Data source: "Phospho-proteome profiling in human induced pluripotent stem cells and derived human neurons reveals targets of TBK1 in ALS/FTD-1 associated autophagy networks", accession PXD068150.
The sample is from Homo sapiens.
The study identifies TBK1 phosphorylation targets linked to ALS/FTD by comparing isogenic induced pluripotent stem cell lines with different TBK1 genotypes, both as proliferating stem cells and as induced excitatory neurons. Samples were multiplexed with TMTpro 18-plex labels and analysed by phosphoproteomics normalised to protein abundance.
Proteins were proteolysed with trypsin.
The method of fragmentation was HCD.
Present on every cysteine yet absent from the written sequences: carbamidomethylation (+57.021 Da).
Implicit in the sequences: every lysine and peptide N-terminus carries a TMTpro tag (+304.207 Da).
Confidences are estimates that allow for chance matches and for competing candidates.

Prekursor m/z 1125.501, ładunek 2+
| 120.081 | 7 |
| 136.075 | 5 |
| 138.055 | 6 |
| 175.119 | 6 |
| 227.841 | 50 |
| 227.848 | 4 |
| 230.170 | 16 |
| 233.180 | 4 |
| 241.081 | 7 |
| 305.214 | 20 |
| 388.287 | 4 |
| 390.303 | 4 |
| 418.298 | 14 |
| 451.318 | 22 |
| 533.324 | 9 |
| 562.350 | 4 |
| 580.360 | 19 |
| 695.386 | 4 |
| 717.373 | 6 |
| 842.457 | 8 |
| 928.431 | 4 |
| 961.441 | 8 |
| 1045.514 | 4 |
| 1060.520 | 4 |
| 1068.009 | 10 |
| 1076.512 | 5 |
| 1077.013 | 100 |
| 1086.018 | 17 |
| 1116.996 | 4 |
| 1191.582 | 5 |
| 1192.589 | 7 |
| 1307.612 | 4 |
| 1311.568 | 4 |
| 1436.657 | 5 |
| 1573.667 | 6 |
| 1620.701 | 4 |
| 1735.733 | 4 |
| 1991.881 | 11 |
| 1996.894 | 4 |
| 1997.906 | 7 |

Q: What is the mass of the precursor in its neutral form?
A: That works out to 2248.987 Da: (m/z − 1.00728) × 2.

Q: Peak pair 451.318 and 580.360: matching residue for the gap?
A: The residue mass of glutamate (E) is 129.043, which matches the gap of 129.042.

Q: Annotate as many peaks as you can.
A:
120.081	imm F
305.214	cleaved tag
390.303	a1
418.298	b1
451.318	y1
533.324	b2
562.350	y2-H2O
580.360	y2
695.386	y3
717.373	b4-H3PO4
842.457	y4
961.441	b6-H3PO4
1076.512	precursor-H3PO4++
1191.582	y7

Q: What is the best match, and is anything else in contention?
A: {"LDS[Phospho]DEDFSDFDEK": "99%"}

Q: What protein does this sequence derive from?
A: DNA topoisomerase 2-alpha (TOP2A, P11388), residues 1330 to 1342.

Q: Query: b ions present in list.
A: b1 and b2.